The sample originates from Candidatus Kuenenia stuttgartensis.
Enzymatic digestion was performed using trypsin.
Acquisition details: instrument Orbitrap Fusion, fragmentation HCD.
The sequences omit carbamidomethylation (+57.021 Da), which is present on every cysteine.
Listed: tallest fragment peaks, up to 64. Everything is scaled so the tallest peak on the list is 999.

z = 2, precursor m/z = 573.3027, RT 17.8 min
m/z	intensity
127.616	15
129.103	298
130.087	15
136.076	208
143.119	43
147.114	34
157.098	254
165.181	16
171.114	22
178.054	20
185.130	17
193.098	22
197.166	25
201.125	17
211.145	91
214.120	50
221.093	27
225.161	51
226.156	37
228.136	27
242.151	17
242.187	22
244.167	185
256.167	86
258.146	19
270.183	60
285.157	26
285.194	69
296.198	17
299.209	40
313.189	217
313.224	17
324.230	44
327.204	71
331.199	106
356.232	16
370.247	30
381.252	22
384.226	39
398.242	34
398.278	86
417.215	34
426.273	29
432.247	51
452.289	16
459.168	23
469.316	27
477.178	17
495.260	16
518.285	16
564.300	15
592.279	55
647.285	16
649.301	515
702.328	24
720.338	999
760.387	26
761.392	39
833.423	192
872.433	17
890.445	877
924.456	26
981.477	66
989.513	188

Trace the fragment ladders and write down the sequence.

Precursor record: m/z 573.3027 | charge 2+ | neutral mass 1144.591 Da.

y ladder (C-terminus first), start = water + proton (19.018):
y1 147.114: +128.096 = K
y2 244.167: +97.053 = P
y3 331.199: +87.032 = S
y4 432.247: +101.048 = T
y5 592.279: +160.032 = C(+57.02)
y6 649.301: +57.022 = G
y7 720.338: +71.037 = A
y8 833.423: +113.085 = L/I
y9 890.445: +57.022 = G
y10 989.513: +99.068 = V
Step from the final y ion to the whole peptide (MH+): 156.09 = a gap, perhaps R, or G + V

Reading from the N-terminal end, the b series starts at a proton (1.007):
b 157.098: +156.091 = a gap, perhaps R, or G + V
b 256.167: +99.069 = V
b 313.189: +57.022 = G
b 426.273: +113.084 = L/I

The steps fix {156.091}VGLAGCTSPK, where a mass stands for residues that they leave open. L is written for L/I.

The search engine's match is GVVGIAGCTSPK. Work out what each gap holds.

GV weighs 156.090, for the gap of 156.091.
The peptide's calculated mass is 1144.591 Da.

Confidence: firm, 99%
Peak labels: 129.103: a2, 130.087: y1-NH3, 143.119: int. GI-CO, 147.114: y1, 157.098: b2, 171.114: int. GI, 185.130: int. IA, 226.156: y2-H2O, 242.151: int. GIA, 244.167: y2, 256.167: b3, 270.183: int. VGI, 285.194: a4, 313.189: b4, 331.199: y3, 398.278: a5, 417.215: y8++, 426.273: b5, 432.247: y4, 495.260: y10++, 564.300: parent-H2O++, 592.279: y5, 649.301: y6, 702.328: y7-H2O, 720.338: y7, 833.423: y8, 872.433: y9-H2O, 890.445: y9, 989.513: y10